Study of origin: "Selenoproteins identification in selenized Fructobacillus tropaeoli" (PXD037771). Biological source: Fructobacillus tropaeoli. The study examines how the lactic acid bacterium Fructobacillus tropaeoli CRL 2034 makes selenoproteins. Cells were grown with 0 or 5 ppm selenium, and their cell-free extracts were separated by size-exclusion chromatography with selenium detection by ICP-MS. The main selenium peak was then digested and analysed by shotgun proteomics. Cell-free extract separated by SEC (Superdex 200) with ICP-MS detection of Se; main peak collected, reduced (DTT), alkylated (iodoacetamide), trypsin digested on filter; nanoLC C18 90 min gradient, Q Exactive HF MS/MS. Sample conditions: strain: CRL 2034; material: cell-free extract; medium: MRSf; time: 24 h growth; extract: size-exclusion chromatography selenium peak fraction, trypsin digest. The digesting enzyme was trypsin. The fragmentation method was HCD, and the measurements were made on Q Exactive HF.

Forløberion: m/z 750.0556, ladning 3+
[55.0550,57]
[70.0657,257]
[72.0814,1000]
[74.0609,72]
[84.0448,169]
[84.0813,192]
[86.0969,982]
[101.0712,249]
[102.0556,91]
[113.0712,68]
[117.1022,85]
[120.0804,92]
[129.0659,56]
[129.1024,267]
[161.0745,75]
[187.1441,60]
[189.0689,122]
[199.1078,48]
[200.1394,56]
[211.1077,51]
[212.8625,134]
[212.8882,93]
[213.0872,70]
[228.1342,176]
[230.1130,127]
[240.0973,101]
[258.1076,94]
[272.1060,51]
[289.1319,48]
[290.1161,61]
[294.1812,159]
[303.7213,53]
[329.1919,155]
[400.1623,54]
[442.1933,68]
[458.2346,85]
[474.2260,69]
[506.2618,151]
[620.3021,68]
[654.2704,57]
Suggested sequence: VQKFDTIEQVLPTENPDFK
Reliability: 90%
Modified residues: none
Elemental formula: C102H158N24O33
Mass error: +1.2 ppm
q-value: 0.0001
Measured neutral mass: 2247.145 Da
Peak labels:
| m/z | ion |
|---|---|
| 74.0609 | y1²⁺ |
| 294.1812 | y2 |
| 506.2618 | y4 |
| 620.3021 | y5 |
| 474.2260 | y8²⁺ |
| 228.1342 | b2 |
| 129.1024 | y1-H2O |
| 211.1077 | b2-NH3 |
| 200.1394 | a2 |
| 199.1078 | internal-PT |
| 213.0872 | internal-PD |
| 230.1130 | internal-EQ-CO |
| 240.0973 | internal-EQ-H2O |
| 258.1076 | internal-EQ |
| 442.1933 | internal-PTEN |
| 654.2704 | internal-PTENPD |
| 70.0657 | imm P |
| 72.0814 | imm V |
| 84.0448 | imm E-H2O |
| 84.0813 | imm K-NH3 |
| 86.0969 | imm L/I |
| 101.0712 | imm Q |
| 102.0556 | imm E |
| 120.0804 | imm F |